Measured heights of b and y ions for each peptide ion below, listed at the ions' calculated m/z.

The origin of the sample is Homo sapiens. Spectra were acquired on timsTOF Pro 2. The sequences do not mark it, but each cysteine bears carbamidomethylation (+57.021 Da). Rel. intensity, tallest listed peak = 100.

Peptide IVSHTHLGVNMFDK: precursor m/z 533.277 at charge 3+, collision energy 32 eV
409.2082 49 y(3)
538.2984 25 b(5)
540.2487 16 y(4)
649.8192 100 y(11)++
654.2916 80 y(5)
675.3573 50 b(6)
693.3351 61 y(12)++
726.3586 66 b(13)++
753.3600 26 y(6)
810.3815 31 y(7)
845.4628 40 b(8)
923.4655 9 y(8)
1161.5721 27 y(10)

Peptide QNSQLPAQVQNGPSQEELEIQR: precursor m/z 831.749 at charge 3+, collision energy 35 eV
303.1775 22 y(2)
330.1408 77 b(3)
416.2616 100 y(3)
458.1994 76 b(4)
545.3042 45 y(4)
571.2834 71 b(5)
614.8120 65 y(10)++
643.3228 83 y(11)++
658.3882 37 y(5)
668.3362 73 b(6)
739.3734 62 b(7)
764.3735 76 y(13)++
787.4308 62 y(6)
813.9077 58 y(14)++
867.4319 22 b(8)
877.9370 74 y(15)++
916.4734 44 y(7)
961.9819 78 y(17)++
966.5003 51 b(9)
1018.5240 66 y(18)++
1044.5320 45 y(8)
1094.5590 45 b(10)
1131.5641 51 y(9)
1208.6018 54 b(11)
1228.6168 26 y(10)
1265.6233 42 b(12)
1285.6383 44 y(11)
1399.6812 40 y(12)
1527.7397 53 y(13)

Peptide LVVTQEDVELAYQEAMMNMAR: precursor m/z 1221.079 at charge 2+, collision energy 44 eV
377.1966 89 y(3)
491.2395 40 y(4)
541.3344 37 b(5)
622.2800 92 y(5)
670.3770 89 b(6)
753.3204 21 y(6)
785.4040 37 b(7)
824.3575 52 y(7)
884.4724 9 b(8)
953.4001 40 y(8)
1013.5150 47 b(9)
1081.4587 89 y(9)
1126.5990 44 b(10)
1197.6361 41 b(11)
1244.5221 100 y(10)
1315.5592 49 y(11)
1428.6432 9 y(12)
1488.7581 41 b(13)
1557.6858 48 y(13)
1617.8007 45 b(14)

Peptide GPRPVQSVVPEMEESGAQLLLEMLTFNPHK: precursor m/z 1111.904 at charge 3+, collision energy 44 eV
495.2674 51 y(4)
642.3358 44 y(5)
728.4050 75 y(12)++
743.3835 64 y(6)
768.3798 47 b(14)++
856.4636 100 y(15)++
856.4676 62 y(7)
875.9250 58 b(17)++
920.5312 11 b(9)
996.4964 81 b(19)++
1053.0385 89 b(20)++
1116.5507 55 y(9)
1174.1018 76 b(22)++
1207.5902 64 y(21)++

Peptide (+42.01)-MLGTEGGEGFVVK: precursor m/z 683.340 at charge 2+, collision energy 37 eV
246.1812 46 y(2)
287.1424 100 b(2)
344.1638 26 b(3)
345.2496 61 y(3)
445.2115 33 b(4)
492.3181 20 y(4)
549.3395 38 y(5)
574.2542 52 b(5)
631.2756 27 b(6)
678.3821 15 y(6)
688.2971 30 b(7)
735.4036 39 y(7)
792.4250 79 y(8)
817.3397 88 b(8)
874.3611 12 b(9)
921.4677 65 y(9)
1022.5153 86 y(10)
1079.5367 57 y(11)
1192.6208 33 y(12)

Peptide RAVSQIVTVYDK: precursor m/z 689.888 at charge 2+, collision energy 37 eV
262.1397 100 y(2)
425.2031 52 y(3)
524.2715 21 y(4)
542.3045 68 b(5)
625.3192 74 y(5)
655.3886 58 b(6)
724.3876 63 y(6)
754.4570 57 b(7)
855.5047 50 b(8)
954.5731 56 b(9)
1117.6365 36 b(10)
1232.6633 49 b(11)

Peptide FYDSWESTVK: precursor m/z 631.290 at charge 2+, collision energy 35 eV
426.1660 33 b(3)
434.2609 92 y(4)
749.3828 28 y(6)
836.4149 42 y(7)
951.4418 100 y(8)
1114.5051 38 y(9)

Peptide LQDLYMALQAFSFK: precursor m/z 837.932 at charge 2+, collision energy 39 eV
357.1768 49 b(3)
470.2609 69 b(4)
764.3647 62 b(6)
840.4614 11 y(7)
911.4985 63 y(8)
1042.5391 74 y(9)
1205.6023 100 y(10)
1318.6864 25 y(11)